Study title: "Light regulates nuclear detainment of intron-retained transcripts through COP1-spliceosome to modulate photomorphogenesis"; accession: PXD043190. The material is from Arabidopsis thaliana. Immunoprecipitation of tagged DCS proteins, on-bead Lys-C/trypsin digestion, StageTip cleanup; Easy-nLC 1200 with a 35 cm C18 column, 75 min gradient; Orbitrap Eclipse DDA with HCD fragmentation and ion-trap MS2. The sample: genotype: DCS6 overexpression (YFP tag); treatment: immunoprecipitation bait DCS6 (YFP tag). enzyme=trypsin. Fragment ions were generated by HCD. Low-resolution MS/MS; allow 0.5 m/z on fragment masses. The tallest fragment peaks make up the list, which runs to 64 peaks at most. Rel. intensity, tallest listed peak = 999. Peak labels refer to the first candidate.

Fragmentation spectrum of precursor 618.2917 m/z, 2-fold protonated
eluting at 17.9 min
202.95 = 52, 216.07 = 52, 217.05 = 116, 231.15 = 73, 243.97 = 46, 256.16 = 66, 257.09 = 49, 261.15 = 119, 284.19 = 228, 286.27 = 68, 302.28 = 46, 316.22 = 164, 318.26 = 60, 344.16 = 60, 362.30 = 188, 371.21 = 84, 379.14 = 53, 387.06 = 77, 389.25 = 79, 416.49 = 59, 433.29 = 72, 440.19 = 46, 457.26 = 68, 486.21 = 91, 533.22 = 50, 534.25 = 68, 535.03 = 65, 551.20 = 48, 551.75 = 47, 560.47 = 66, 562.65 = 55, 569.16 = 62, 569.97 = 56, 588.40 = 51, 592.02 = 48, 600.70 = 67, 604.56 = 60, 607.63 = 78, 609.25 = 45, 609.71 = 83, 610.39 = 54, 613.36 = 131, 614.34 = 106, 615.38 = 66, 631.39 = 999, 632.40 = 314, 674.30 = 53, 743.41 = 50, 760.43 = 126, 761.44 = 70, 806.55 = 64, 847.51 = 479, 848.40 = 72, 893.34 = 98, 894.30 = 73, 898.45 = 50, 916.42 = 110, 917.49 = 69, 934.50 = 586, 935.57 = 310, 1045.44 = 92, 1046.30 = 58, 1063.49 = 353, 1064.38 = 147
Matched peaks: y2 (261.15); b3-H2O (284.19); b3 (302.28); y6^2 (316.22); y3-H2O (344.16); y3 (362.30); b4-H2O (371.21); b4 (389.25); y4 (433.29); y5 (534.25); y6-H2O (613.36); y6 (631.39); y6 isotope (632.40); a7 (674.30); y7-NH3 (743.41); y7 (760.43); y7 isotope (761.44); y8 (847.51); y8 isotope (848.40); y9-H2O (916.42); y9 (934.50); y9 isotope (935.57); y10-H2O (1045.44); y10-H2O isotope (1046.30); y10 (1063.49); y10 isotope (1064.38)
Interpretation: ATESSEPTATNK - almost certain, 99%
Elemental formula: C49H82N14O23 | Intensity explained: 67% | Precursor neutral mass: 1234.569 Da | Termini: one end was not made by the enzyme